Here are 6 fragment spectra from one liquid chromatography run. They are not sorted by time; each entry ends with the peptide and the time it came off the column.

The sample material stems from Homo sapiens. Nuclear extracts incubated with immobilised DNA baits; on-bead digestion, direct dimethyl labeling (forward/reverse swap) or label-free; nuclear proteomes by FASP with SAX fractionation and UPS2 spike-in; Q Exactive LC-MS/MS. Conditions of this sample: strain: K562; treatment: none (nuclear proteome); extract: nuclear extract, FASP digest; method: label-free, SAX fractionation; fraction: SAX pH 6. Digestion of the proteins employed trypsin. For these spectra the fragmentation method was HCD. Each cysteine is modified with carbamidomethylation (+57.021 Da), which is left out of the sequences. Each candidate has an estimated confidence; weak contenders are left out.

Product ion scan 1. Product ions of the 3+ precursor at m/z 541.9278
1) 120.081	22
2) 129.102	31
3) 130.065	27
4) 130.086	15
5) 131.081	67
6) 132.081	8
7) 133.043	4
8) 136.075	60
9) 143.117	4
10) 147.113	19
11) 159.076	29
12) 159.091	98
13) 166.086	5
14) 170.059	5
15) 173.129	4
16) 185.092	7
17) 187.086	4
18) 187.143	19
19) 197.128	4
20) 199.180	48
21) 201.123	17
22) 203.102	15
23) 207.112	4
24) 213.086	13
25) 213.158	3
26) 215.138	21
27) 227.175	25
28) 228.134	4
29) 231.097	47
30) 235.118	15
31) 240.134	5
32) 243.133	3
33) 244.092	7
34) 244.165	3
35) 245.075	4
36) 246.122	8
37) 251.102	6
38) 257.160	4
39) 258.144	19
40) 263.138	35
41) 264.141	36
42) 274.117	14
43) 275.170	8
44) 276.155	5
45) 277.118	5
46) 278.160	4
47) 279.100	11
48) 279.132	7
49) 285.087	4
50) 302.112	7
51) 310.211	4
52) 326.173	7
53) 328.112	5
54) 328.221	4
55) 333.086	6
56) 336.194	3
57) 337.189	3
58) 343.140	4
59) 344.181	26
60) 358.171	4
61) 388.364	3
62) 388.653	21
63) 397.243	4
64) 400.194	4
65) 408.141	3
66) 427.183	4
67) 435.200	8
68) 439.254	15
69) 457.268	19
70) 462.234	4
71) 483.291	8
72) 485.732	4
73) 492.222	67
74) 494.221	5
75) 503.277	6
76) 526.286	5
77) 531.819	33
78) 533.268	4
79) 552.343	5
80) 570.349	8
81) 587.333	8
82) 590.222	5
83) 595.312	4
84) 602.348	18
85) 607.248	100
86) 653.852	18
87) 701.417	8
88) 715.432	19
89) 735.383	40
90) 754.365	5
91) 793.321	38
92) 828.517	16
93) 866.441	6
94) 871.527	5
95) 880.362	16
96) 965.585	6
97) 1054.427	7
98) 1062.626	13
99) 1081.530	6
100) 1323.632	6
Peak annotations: 147.113 = y1 +K, 275.170 = y2 +Q, 435.200 = y3 +C, 492.222 = y4 +G, 607.248 = y5 +D, 793.321 = y6 +W, 880.362 = y7 +S, 1054.427 = y9 +SS, 227.175 = b2 +LL, 328.221 = b3 +T, 457.268 = b4 +E, 570.349 = b5 +I, 129.102 = y1-18, 130.086 = y1-17, 257.160 = y2-18, 258.144 = y2-17, 590.222 = y5-17, 388.653 = y6-17(2+), 310.211 = b3-18, 439.254 = b4-18, 552.343 = b5-18, 199.180 = a2, 333.086 = internal-DGC, 344.181 = internal-LTE, 133.043 = C(cam) immonium, 159.091 = W immonium
Putative IDs:
1. LLTEISSSWDGCQK (99%)
Elution time: 107.9 minutes

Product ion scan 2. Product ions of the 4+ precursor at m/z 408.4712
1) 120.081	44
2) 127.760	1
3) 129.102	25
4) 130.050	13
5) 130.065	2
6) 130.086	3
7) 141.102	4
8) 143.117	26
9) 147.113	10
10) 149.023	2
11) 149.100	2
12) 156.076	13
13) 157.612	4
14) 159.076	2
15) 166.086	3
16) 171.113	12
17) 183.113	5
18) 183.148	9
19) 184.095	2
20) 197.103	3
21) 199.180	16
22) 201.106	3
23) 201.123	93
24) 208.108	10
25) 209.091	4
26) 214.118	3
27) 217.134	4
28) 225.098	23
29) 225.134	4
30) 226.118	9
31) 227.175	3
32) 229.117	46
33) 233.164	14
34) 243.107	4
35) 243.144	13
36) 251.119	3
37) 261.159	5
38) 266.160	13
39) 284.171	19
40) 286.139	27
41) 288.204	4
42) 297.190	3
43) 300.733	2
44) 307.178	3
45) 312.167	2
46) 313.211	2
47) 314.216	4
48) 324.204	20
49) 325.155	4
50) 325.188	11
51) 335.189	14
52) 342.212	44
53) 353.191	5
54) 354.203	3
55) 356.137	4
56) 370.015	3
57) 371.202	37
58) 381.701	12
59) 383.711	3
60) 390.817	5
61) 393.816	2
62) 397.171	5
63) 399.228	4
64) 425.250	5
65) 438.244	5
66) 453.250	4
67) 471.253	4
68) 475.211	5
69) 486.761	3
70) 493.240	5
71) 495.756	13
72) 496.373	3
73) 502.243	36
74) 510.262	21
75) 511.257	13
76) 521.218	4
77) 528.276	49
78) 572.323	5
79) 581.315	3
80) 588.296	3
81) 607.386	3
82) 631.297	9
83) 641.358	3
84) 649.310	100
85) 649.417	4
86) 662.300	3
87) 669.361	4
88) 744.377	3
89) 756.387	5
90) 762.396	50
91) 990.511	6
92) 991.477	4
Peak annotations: 147.113 = y1 +K, 284.171 = y2 +H, 371.202 = y3 +S, 502.243 = y4 +M, 649.310 = y5 +F, 762.396 = y6 +L, 381.701 = y6(2+), 438.244 = y7(2+) +L, 990.511 = y8 +D, 495.756 = y8(2+), 243.144 = b2 +KN, 342.212 = b3 +V, 471.253 = b4 +E, 528.276 = b5 +G, 641.358 = b6 +L, 756.387 = b7 +D, 129.102 = y1-18, 130.086 = y1-17, 266.160 = y2-18, 353.191 = y3-18, 631.297 = y5-18, 744.377 = y6-18, 225.134 = b2-18, 226.118 = b2-17, 324.204 = b3-18, 325.188 = b3-17, 510.262 = b5-18, 314.216 = a3, 143.117 = internal-GL-28, 171.113 = internal-GL, 197.103 = internal-SH-28, 199.180 = internal-LL-28, 201.123 = internal-VE-28, 214.118 = internal-NV, 225.098 = internal-SH, 227.175 = internal-LL, 229.117 = internal-VE, 233.164 = internal-LF-28, 261.159 = internal-LF, 286.139 = internal-VEG, 356.137 = internal-MSH, 120.081 = F immonium
Putative IDs:
1. KNVEGLDLLFMSHK (99%)
Elution time: 127.4 minutes

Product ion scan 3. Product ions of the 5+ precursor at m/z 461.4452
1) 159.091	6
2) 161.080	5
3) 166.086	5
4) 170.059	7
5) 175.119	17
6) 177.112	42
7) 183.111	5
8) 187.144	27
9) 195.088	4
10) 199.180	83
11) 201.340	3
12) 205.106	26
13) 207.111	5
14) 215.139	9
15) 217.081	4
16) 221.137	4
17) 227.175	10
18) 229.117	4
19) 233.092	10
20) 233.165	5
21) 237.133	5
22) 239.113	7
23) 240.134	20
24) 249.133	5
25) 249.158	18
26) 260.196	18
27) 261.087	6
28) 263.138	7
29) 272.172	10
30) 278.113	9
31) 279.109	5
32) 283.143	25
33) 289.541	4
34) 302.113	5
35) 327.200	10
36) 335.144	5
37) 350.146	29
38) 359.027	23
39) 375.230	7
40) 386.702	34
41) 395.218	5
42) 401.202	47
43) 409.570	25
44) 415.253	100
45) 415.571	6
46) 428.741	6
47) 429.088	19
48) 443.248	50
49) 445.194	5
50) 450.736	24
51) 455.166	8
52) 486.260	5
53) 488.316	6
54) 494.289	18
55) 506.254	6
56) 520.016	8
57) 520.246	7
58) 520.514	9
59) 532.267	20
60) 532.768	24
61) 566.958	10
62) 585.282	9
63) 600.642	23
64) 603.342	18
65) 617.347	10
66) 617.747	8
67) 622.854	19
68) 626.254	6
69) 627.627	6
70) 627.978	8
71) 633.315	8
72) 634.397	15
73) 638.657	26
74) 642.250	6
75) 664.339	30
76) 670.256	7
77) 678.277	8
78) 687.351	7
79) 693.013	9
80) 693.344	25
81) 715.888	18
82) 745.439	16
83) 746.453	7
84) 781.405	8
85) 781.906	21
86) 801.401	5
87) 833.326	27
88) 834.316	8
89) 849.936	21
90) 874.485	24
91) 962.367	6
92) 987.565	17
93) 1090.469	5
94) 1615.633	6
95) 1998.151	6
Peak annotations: 260.196 = y2 +IK, 187.144 = y3(2+) +I, 617.347 = y5 +DE, 745.439 = y6 +K, 874.485 = y7 +E, 987.565 = y8 +L, 494.289 = y8(2+), 622.854 = y10(2+) +EK, 415.571 = y10(3+), 715.888 = y12(2+) +AD, 781.405 = y13(2+) +M, 849.936 = y14(2+) +H, 566.958 = y14(3+), 600.642 = y15(3+) +T, 638.657 = y16(3+) +N, 693.013 = y17(3+) +Y, 227.175 = b2 +LI, 428.741 = y7-18(2+), 199.180 = a2, 455.166 = internal-HMAD
Putative IDs:
1. LIYNTHMADEKLEKDEIIK (99%)
Elution time: 85.0 minutes

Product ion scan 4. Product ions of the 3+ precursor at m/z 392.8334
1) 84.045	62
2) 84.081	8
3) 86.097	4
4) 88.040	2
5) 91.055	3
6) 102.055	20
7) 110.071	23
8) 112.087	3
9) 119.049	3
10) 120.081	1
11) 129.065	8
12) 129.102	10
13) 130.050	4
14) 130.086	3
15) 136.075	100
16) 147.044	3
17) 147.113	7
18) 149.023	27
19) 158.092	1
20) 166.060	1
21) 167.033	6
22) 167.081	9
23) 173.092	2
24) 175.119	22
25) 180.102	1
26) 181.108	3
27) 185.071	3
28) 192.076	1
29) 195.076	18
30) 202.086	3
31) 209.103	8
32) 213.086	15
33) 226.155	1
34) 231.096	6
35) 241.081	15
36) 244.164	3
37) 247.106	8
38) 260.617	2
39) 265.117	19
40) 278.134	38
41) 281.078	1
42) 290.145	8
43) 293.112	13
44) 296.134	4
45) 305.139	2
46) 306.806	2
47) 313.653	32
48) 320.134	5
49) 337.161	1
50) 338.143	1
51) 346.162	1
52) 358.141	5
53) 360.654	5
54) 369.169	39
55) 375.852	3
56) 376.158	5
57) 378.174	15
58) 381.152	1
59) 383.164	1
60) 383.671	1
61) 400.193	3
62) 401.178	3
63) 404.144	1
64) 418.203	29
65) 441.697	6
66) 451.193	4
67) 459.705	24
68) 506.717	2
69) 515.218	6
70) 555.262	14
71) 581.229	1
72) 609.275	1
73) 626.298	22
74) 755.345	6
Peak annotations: 175.119 = y1 +R, 290.145 = y2 +D, 418.203 = y3 +Q, 555.262 = y4 +H, 278.134 = y4(2+), 626.298 = y5 +A, 313.653 = y5(2+), 755.345 = y6 +E, 378.174 = y6(2+), 459.705 = y7(2+) +Y, 306.806 = y7(3+), 158.092 = y1-17, 400.193 = y3-18, 401.178 = y3-17, 609.275 = y5-17, 305.139 = y5-17(2+), 369.169 = y6-18(2+), 451.193 = y7-17(2+), 515.218 = y8-18(2+), 241.081 = b2-18, 404.144 = b3-18, 102.055 = a1, 231.096 = a2, 181.108 = internal-AH-28, 209.103 = internal-AH, 265.117 = internal-EY-28, 293.112 = internal-EY, 320.134 = internal-EAH-18, 337.161 = internal-AHQ, 338.143 = internal-EAH, 381.152 = internal-HQD, 84.045 = E-18 immonium, 88.040 = D immonium, 110.071 = H immonium, 112.087 = R-17 immonium, 136.075 = Y immonium
Putative IDs:
1. EEYEAHQDR (99%)
Elution time: 8.2 minutes

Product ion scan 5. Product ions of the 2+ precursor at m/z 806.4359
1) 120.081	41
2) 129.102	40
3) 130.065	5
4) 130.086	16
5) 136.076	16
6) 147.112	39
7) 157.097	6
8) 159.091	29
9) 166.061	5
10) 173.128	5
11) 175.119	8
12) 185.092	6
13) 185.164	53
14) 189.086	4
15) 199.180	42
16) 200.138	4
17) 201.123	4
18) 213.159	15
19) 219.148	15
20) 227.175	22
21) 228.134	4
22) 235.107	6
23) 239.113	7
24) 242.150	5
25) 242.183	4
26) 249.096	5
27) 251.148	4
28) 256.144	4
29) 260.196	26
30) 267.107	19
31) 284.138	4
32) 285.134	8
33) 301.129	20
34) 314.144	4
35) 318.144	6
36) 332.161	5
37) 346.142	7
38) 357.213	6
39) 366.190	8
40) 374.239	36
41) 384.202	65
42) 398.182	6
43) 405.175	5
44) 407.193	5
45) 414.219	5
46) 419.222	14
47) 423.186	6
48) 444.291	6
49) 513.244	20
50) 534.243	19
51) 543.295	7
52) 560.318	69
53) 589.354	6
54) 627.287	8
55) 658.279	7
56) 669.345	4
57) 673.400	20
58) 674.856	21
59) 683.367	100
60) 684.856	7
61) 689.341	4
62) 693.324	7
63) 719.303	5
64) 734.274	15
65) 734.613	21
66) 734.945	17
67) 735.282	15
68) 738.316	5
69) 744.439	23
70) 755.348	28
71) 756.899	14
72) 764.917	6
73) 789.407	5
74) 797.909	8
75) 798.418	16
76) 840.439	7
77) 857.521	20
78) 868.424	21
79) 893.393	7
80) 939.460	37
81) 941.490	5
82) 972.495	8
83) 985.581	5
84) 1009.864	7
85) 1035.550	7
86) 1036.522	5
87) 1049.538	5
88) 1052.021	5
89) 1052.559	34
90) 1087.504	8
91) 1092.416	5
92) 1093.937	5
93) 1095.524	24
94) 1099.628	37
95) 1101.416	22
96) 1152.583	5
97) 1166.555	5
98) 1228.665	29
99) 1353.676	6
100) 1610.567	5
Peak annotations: 147.112 = y1 +K, 260.196 = y2 +L, 374.239 = y3 +N, 560.318 = y4 +W, 673.400 = y5 +I, 744.439 = y6 +A, 857.521 = y7 +L, 985.581 = y8 +Q, 1099.628 = y9 +N, 1228.665 = y10 +E, 683.367 = y11(2+) +H, 756.899 = y12(2+) +F, 384.202 = b3 +VFH, 513.244 = b4 +E, 627.287 = b5 +N, 755.348 = b6 +Q, 868.424 = b7 +L, 939.460 = b8 +A, 1052.559 = b9 +I, 129.102 = y1-18, 130.086 = y1-17, 357.213 = y3-17, 543.295 = y4-17, 674.856 = y11-17(2+), 366.190 = b3-18, 738.316 = b6-17, 219.148 = a2, 840.439 = a7, 200.138 = internal-NL-28, 228.134 = internal-NL, 239.113 = internal-HE-28, 242.150 = internal-QL, 249.096 = internal-HE-18, 267.107 = internal-HE, 285.134 = internal-FH, 301.129 = internal-WN, 120.081 = F immonium, 159.091 = W immonium
Putative IDs:
1. VFHENQLAIWNLK (99%)
Elution time: 135.6 minutes

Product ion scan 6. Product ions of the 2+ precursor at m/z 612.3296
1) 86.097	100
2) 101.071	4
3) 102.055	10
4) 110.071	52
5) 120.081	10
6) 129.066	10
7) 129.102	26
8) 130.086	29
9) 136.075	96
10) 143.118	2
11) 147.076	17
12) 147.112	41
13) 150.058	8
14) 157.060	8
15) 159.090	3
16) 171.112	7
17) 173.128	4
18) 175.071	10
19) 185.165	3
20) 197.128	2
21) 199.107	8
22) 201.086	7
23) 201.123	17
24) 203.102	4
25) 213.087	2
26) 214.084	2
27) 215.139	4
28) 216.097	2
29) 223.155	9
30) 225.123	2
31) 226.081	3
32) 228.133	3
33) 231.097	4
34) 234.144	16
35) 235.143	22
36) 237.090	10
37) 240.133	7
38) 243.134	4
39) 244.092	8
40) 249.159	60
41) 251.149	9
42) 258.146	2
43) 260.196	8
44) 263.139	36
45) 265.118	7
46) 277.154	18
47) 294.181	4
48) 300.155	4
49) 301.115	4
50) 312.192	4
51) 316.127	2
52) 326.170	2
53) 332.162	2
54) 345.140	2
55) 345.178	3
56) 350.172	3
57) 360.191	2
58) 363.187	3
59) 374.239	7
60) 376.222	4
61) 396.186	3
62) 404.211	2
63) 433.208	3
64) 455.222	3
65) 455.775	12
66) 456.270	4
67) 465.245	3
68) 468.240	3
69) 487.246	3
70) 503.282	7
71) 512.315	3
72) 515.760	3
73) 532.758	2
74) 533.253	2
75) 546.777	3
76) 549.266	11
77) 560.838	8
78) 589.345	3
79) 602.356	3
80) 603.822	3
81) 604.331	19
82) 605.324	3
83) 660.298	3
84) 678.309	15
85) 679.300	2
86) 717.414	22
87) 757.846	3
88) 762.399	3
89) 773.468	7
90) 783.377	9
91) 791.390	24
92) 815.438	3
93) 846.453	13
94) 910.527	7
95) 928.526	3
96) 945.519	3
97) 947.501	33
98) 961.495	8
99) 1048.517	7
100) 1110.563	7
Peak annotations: 147.112 = y1 +K, 260.196 = y2 +L, 374.239 = y3 +N, 503.282 = y4 +E, 604.331 = y5 +T, 717.414 = y6 +L, 846.453 = y7 +E, 947.501 = y8 +T, 1110.563 = y9 +Y, 277.154 = b2 +LY, 129.102 = y1-18, 130.086 = y1-17, 465.245 = y8-18(2+), 546.777 = y9-18(2+), 360.191 = b3-18, 249.159 = a2, 603.822 = p-17(2+), 197.128 = internal-LT-18, 203.102 = internal-TE-28, 213.087 = internal-TE-18, 215.139 = internal-LT, 216.097 = internal-EN-28, 225.123 = internal-EL-18, 226.081 = internal-EN-18, 228.133 = internal-NL, 231.097 = internal-TE, 243.134 = internal-EL, 244.092 = internal-EN, 265.118 = internal-YT, 345.140 = internal-TEN, 86.097 = L/I immonium, 102.055 = E immonium, 136.075 = Y immonium
Putative IDs:
1. LYTELTENLK (99%)
Elution time: 89.8 minutes